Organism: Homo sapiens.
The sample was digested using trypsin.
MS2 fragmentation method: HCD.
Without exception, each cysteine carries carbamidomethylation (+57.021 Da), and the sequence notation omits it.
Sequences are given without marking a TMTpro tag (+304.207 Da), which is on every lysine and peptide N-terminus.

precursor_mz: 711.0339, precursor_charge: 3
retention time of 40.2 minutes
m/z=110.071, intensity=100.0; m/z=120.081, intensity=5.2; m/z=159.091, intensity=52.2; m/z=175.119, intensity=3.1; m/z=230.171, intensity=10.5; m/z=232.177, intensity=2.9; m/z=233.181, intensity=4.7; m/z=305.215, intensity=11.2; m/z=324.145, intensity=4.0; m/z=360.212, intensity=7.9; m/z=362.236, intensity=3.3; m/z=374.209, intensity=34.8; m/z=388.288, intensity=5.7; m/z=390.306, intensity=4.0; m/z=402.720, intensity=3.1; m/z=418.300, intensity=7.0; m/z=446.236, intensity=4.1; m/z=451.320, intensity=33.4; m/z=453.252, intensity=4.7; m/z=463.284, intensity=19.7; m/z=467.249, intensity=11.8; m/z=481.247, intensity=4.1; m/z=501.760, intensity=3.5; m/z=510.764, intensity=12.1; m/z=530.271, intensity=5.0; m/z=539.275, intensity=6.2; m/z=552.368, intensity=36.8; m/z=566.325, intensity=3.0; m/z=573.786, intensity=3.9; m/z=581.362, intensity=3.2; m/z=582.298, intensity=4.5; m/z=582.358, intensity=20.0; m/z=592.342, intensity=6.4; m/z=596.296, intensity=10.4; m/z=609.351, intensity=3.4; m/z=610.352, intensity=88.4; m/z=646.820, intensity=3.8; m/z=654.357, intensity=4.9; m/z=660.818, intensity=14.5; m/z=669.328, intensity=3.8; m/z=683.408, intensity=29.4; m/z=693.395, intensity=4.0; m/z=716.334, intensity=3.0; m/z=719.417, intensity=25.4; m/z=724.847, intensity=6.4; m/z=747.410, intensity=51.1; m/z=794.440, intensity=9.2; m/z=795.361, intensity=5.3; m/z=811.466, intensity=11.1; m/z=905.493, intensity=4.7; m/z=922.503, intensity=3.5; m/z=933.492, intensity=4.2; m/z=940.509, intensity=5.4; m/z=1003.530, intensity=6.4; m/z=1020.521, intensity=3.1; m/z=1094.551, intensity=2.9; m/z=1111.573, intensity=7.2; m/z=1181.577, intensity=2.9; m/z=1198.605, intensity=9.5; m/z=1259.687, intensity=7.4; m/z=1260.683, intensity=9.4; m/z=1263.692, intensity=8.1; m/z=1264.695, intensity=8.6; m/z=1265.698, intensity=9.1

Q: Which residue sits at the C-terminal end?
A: Lysine, i.e. K.

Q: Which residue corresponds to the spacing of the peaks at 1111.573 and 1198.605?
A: The distance between the peaks is 87.032, which fits the residue mass of serine (S), 87.032.

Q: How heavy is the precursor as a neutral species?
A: Taking the proton mass 1.00728 off the m/z and then multiplying by 3 gives 2130.080 Da.

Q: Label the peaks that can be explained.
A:
m/z 110.071: imm H
m/z 120.081: imm F
m/z 159.091: imm W
m/z 305.215: intact tag
m/z 324.145: int. HW
m/z 362.236: b1
m/z 374.209: b4(2+)
m/z 451.320: y1
m/z 463.284: b2
m/z 467.249: b5(2+)
m/z 501.760: b6-H2O(2+)
m/z 510.764: b6(2+)
m/z 530.271: b7-H2O(2+)
m/z 539.275: b7(2+)
m/z 552.368: y2
m/z 582.358: a3
m/z 592.342: b3-H2O
m/z 596.296: b8(2+)
m/z 610.352: b3
m/z 660.818: b9(2+)
m/z 683.408: y3
m/z 716.334: b10-NH3(2+)
m/z 719.417: a4
m/z 724.847: b10(2+)
m/z 747.410: b4
m/z 794.440: y4-NH3
m/z 811.466: y4
m/z 905.493: a5
m/z 922.503: y5-H2O
m/z 933.492: b5
m/z 940.509: y5
m/z 1020.521: b6
m/z 1094.551: y7-NH3
m/z 1111.573: y7
m/z 1181.577: y8-NH3
m/z 1198.605: y8

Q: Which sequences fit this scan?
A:
1. GTFHWSGNEQMTK (firm)

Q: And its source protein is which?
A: Methionine adenosyltransferase 2 subunit beta (MAT2B, Q9NZL9), residues 246 to 258.

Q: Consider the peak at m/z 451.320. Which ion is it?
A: m/z 451.320, ion y1, the last residue (K), charge 1+.